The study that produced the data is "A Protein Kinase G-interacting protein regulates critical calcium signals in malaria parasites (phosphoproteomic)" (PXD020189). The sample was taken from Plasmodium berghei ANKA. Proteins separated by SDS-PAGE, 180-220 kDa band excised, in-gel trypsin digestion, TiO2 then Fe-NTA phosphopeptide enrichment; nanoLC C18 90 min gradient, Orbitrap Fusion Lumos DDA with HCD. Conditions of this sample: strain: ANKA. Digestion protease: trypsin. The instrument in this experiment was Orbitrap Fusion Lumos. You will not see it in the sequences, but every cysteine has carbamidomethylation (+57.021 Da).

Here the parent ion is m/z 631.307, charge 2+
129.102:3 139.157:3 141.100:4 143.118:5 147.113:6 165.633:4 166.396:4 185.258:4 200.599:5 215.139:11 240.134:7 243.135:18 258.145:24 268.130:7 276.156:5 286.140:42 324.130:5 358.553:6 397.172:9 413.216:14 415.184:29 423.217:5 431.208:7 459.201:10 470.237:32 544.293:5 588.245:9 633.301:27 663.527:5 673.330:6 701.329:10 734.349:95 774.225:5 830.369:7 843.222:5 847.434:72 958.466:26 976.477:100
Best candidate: DGIEITYGHEK - very strong
Mods: none
Molecular formula: C55H84N14O20
Cleavages seen: 8 of 10
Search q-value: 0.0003
Source protein: DNA polymerase (PBANKA_0613200, A0A509AH41)
Location: 397-407
Fragment ions:
| m/z | ion |
|---|---|
| 129.102 | y1-H2O |
| 147.113 | y1 |
| 215.139 | internal IT |
| 243.135 | internal IE |
| 258.145 | a3 |
| 268.130 | b3-H2O |
| 276.156 | y2 |
| 286.140 | b3 |
| 324.130 | internal GHE |
| 397.172 | b4-H2O |
| 413.216 | y3 |
| 415.184 | b4 |
| 459.201 | internal TYGH |
| 470.237 | y4 |
| 633.301 | y5 |
| 734.349 | y6 |
| 847.434 | y7 |
| 958.466 | y8-H2O |
| 976.477 | y8 |